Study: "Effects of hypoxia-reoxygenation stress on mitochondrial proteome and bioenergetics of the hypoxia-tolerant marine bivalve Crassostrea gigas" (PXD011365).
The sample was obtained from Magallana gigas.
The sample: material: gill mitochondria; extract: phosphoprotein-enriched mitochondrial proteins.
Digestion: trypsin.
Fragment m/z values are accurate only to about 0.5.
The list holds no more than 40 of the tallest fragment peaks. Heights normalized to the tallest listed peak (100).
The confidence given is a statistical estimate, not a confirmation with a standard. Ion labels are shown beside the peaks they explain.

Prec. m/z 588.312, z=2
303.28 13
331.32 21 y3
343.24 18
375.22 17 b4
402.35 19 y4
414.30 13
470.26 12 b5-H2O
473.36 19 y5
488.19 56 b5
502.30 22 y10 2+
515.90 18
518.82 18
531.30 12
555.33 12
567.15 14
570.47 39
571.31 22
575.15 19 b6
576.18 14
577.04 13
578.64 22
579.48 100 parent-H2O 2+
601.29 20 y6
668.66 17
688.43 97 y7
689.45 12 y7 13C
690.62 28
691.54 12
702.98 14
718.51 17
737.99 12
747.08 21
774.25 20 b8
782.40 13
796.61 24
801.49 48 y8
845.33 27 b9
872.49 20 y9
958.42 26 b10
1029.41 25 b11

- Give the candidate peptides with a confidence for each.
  {"GDMALSQAALAK": "90%"}

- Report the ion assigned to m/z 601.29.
  The peak at m/z 601.29 is assigned to y6, which represents the last 6 residues (QAALAK), charge 1+.

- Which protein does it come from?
  Copine-8 (A0A8W8MK71), residues 506 to 517 (shared; other genes: 1).

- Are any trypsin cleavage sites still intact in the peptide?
  No missed sites.